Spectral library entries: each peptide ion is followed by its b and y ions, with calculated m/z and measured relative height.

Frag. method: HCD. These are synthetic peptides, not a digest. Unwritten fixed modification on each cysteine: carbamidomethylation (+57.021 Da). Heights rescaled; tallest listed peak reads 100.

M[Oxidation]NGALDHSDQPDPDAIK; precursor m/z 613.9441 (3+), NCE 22
147.113 13 y1
260.197 3 y2
262.086 40 b2
272.160 1 y5++
319.107 9 b3
331.234 8 y3
378.161 3 b7++
378.200 55 y7++
390.144 12 b4
421.677 6 b8++
442.230 3 y8++
446.261 1 y4
479.190 21 b9++
543.219 61 b10++
543.314 66 y5
591.746 2 b11++
611.789 12 y11++
618.255 2 b6
649.259 32 b12++
658.341 7 y6
669.302 19 y12++
725.844 37 y13++
755.393 77 y7
761.363 22 y14++
789.873 100 y15++
846.895 29 y16++
883.452 5 y8
957.373 5 b9
998.479 4 y9
1085.432 12 b10

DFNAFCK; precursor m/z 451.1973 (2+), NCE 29
147.113 14 y1
263.103 23 b2
307.143 71 y2
320.150 1 y5++
377.146 9 b3
393.684 1 y6++
448.183 5 b4
454.212 45 y3
525.249 46 y4
639.292 100 y5
786.360 1 y6

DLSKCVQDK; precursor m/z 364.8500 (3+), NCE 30
147.113 29 y1
229.118 10 b2
262.140 30 y2
389.200 20 y6++
390.198 22 y3
432.716 49 y7++
489.258 33 y8++
489.267 33 y4
604.276 2 b5
649.297 100 y5
777.392 3 y6
864.424 3 y7

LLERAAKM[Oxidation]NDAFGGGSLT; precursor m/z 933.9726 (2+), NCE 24
227.175 3 b2
233.150 4 y2
356.218 1 b3
434.225 2 y5
491.246 20 y6
512.319 9 b4
579.800 4 b10++
583.356 8 b5
615.319 3 b11++
638.314 15 y7
654.393 29 b6
688.853 12 b12++
709.352 17 y8
717.364 9 b13++
745.875 11 b14++
756.367 7 y15++
774.385 14 b15++
782.488 20 b7
817.901 42 b16++
820.888 6 y16++
824.378 3 y9
874.443 100 b17++
877.431 2 y17++
929.524 8 b8
938.421 4 y10
1043.567 5 b9
1085.457 4 y11
1158.594 22 b10
1213.552 6 y12
1229.631 15 b11
1355.626 3 y14
1376.699 20 b12
1433.721 4 b13
1490.742 2 b14
1640.770 1 y16

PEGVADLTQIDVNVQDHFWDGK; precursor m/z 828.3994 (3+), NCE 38
147.113 35 y1
204.134 55 y2
227.103 93 b2
284.124 100 b3
319.161 30 y3
383.193 72 b4
454.230 28 b5
505.241 40 y4
566.265 18 y9++
569.257 71 b6
652.309 38 y5
682.341 20 b7
789.368 49 y6
904.395 23 y7
911.447 25 b9
1032.453 18 y8
1131.522 17 y9
1139.558 9 b11
1245.565 19 y10
1344.633 12 y11
1459.660 15 y12
1572.744 14 y13

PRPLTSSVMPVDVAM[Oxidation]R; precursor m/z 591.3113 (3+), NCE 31
175.119 10 y1
254.161 3 b2
370.208 20 b7++
393.191 7 y3
402.208 53 y7++
419.743 10 b8++
467.728 12 y8++
485.263 9 b9++
492.260 9 y4
607.287 28 y5
706.355 14 y6
725.890 16 b14++
739.410 69 b7
803.408 100 y7
837.937 5 y15++
838.478 67 b8
934.448 10 y8
969.519 36 b9

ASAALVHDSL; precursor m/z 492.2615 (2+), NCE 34
110.071 21 imm. H
132.102 10 y1
159.076 61 b2
219.134 3 y2
230.114 29 b3
301.151 13 b4
342.190 5 y6++
377.708 3 y7++
414.235 3 b5
471.220 100 y4
570.288 38 y5
650.362 2 b7
683.372 35 y6
754.409 46 y7
765.389 2 b8
825.446 28 y8
852.421 2 b9
912.479 9 y9

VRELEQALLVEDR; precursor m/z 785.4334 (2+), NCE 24
175.119 100 y1
256.177 8 b2
290.146 76 y2
385.219 6 b3
413.725 2 b7++
419.188 10 y3
498.303 4 b4
518.257 8 y4
526.809 5 b9++
536.785 8 y9++
576.343 3 b10++
627.346 28 b5
631.341 10 y5
657.849 2 y11++
735.899 4 y12++
744.425 9 y6
755.405 5 b6
815.462 7 y7
826.442 6 b7
939.526 11 b8
943.521 26 y8
1052.610 9 b9
1072.563 35 y9
1151.678 10 b10
1185.647 4 y10
1280.721 40 b11
1314.690 14 y11
1395.748 61 b12

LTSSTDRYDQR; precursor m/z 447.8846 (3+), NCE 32
175.119 7 y1
215.139 10 b2
303.178 100 y2
369.188 14 y5++
418.204 1 y3
426.702 1 y6++
477.225 3 y7++
520.741 10 y8++
564.257 84 y9++
581.268 3 y4
584.267 1 b10++
614.781 67 y10++
737.369 1 y5

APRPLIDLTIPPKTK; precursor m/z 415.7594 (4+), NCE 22
147.113 6 y1
169.097 2 b2
211.629 2 b4++
248.160 1 y2
268.171 5 b5++
285.684 41 y5++
299.864 1 y8+++
324.713 3 b6++
325.198 2 b3
338.206 2 y9+++
342.226 2 y6++
375.901 3 y10+++
376.255 2 y3
382.227 13 b7++
392.750 7 y7++
438.769 8 b8++
445.946 1 y12+++
449.292 11 y8++
473.308 18 y4
489.293 15 b9++
497.980 3 y13+++
506.806 34 y9++
530.331 20 y14+++
535.335 68 b5
563.348 5 y10++
570.361 100 y5
648.419 9 b6
683.445 8 y6
763.446 13 b7
784.493 8 y7
876.530 4 b8
977.578 4 b9

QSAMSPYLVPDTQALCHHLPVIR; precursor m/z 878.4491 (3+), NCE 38
175.119 60 y1
216.098 15 b2
287.135 21 b3
484.324 100 y4
597.408 41 y5
722.896 16 y12++
734.467 41 y6
828.936 61 y14++
871.526 28 y7
1031.557 31 y8
1144.641 18 y9
1173.572 18 b21++
1215.678 19 y10
1444.784 21 y12
1656.864 89 y14

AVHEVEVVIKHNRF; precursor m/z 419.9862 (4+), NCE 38
166.086 27 y1
171.113 2 b2
287.148 26 y4++
308.172 43 b3
322.187 4 y2
351.196 23 y5++
407.738 19 y6++
436.230 31 y3
437.214 52 b4
457.272 15 y7++
488.777 2 b9++
506.806 7 y8++
536.283 22 b5
573.289 100 y4
665.325 16 b6
701.384 57 y5
814.468 22 y6
913.537 8 y7

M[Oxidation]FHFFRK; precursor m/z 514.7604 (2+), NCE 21
147.113 8 y1
295.111 24 b2
303.214 7 y2
367.708 100 y5++
432.170 33 b3
441.243 6 y6++
441.708 28 b6++
450.282 21 y3
579.238 11 b4
597.351 51 y4
726.307 6 b5
734.410 55 y5
881.478 5 y6
882.408 5 b6